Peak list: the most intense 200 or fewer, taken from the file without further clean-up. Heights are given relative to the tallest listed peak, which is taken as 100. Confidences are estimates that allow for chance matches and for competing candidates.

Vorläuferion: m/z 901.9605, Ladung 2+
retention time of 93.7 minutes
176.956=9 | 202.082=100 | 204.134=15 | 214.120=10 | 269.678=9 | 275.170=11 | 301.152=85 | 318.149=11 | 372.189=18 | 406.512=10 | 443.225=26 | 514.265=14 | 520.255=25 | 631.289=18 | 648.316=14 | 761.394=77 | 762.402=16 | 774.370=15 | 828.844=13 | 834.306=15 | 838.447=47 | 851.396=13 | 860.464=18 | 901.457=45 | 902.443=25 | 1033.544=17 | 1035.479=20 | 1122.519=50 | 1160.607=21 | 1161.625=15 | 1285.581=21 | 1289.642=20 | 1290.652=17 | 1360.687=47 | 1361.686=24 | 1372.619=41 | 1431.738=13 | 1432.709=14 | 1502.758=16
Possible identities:
1. SNVAAAEQTAVLQNMAGK	99%
Mods: none
Chemical formula: C74H127N23O27S
Theoretical neutral mass: 1801.8992 Da
Mass error: +4.0 ppm
Matched intensity: 61%
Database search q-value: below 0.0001
Source protein: Cell division protein FtsX (ftsX, Q6MRC2)
Taxon: Bdellovibrio bacteriovorus
Observed mass: 1801.906 Da
Annotated peaks: 202.082 is b2, 301.152 is b3, 761.394 is y7, 1360.687 is y13, 443.225 is b5, 520.255 is y5, 1361.686 is y13 iso1, 1160.607 is y11, 1289.642 is y12, 860.464 is y8, 631.289 is y6-NH3, 372.189 is b4, 1290.652 is y12 iso1, 762.402 is y7 iso1, 1502.758 is y15, 204.134 is y2, 514.265 is b6, 648.316 is y6, 1431.738 is y14, 275.170 is y3, 214.120 is NV internal

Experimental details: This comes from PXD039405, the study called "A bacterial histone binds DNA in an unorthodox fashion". Experimental condition: organism: Bdellovibrio bacteriovorus; material: cells; extract: whole cell extract; method: Q Exactive, HCD, 120 min gradient. Digestion enzyme: trypsin. Fragmentation = HCD.